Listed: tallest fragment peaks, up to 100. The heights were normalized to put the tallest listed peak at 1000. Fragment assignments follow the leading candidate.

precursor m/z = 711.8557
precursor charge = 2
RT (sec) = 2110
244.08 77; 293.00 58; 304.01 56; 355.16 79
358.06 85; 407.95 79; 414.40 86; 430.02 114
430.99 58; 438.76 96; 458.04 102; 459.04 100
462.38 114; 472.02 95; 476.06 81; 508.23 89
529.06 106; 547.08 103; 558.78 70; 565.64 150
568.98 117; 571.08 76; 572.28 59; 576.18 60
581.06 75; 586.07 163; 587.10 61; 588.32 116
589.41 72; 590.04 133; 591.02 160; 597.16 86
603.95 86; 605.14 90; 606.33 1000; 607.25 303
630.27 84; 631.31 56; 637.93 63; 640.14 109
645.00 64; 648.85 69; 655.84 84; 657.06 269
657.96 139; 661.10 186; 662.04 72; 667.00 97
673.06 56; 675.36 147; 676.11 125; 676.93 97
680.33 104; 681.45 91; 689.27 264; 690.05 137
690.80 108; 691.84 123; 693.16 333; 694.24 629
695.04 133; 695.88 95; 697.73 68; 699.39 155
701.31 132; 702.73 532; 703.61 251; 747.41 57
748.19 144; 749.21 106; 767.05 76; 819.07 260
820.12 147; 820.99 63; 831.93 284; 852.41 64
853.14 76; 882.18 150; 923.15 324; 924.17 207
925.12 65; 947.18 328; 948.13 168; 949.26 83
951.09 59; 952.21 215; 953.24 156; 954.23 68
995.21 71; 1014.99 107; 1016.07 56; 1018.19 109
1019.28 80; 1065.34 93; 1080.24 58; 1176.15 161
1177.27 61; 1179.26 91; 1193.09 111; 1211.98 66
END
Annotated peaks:
ion	m/z
y2	244.08
y3	358.06
b5-H2O	458.04
y4-NH3	472.02
b5	476.06
a7	576.18
b7-H2O	586.07
b7-H2O 13C	587.10
y5	590.04
b7	603.95
b8-H2O	657.06
b8-H2O 13C	657.96
y6	661.10
y6 13C	662.04
prec-H2O²⁺	702.73
y7	748.19
y8	819.07
y8 13C	820.12
y10	947.18
y10 13C	948.13
y11	1018.19
y11 13C	1019.28
b12	1065.34
b13	1179.26
Peptide call: FIGSAGAASATMNPK
Estimated confidence: confident, 99%
Molecular formula: C61H99N17O20S; Mass error: -0.3 ppm; Explained intensity: 26%; Bond coverage: 8 of 14; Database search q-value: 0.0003; Order not fixed by the main ion series: F1-S4, G6-A7, T11-M12, P14-K15

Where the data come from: The protein sample was treated with trypsin for digestion. Tandem mass spectra were obtained by CID. Fragment tolerance: 0.5 m/z.